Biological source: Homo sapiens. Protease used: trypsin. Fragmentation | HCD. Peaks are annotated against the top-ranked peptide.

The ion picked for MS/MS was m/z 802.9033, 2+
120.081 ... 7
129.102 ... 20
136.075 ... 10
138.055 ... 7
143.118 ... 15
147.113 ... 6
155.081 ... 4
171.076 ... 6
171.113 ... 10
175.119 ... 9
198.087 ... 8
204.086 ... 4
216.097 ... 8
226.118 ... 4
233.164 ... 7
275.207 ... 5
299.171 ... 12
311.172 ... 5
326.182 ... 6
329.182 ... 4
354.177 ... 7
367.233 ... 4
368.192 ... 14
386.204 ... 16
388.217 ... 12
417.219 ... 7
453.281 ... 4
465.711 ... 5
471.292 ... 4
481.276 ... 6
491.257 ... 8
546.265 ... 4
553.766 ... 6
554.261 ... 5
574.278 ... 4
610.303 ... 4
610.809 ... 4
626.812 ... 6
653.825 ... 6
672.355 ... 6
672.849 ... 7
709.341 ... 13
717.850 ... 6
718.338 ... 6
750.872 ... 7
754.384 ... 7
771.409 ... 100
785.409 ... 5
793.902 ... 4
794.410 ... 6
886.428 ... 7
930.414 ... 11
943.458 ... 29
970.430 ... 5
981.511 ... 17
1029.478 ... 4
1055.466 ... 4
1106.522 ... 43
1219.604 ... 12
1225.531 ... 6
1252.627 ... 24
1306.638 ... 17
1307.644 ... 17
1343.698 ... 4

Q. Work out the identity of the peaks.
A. 175.119 y1, 417.219 y3, 546.265 y4, 771.409 y6, 886.428 y7, 943.458 y8, 1106.522 y9, 553.766 y9++, 1219.604 y10, 610.303 y10++, 1306.638 y11, 653.825 y11++, 717.850 y12++, 171.113 b2, 299.171 b3, 386.204 b4, 754.384 y6-NH3, 709.341 y12-NH3++, 368.192 b4-H2O, 481.276 b5-H2O, 143.118 a2, 793.902 p-H2O++, 198.087 internal QS-H2O, 216.097 internal QS, 311.172 internal IQS-H2O, 329.182 internal IQS, 136.075 imm Y, 610.809 y10++ isotope, 794.410 p-H2O++ isotope, 1307.644 y11 isotope

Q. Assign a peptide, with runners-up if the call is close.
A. GIQSLYGDPKENQR
P(correct): 99%

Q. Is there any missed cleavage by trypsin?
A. 1 left uncut: after K10.